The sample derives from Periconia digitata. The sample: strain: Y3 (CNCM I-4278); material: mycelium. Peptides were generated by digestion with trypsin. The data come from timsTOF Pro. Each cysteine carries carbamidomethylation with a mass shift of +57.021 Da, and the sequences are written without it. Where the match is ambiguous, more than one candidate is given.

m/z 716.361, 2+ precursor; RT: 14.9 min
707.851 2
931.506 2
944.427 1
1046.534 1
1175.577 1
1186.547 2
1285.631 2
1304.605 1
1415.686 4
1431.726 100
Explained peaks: 707.851 -> p-NH3++ | 931.506 -> y8 | 944.427 -> b8 | 1046.534 -> y9 | 1175.577 -> y10 | 1186.547 -> b10 | 1285.631 -> b11 | 1431.726 -> p
Leading candidate: KQEDSENLIEVK (prob. 90%)
Modifications: none
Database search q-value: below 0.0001
Precursor neutral mass: 1430.707 Da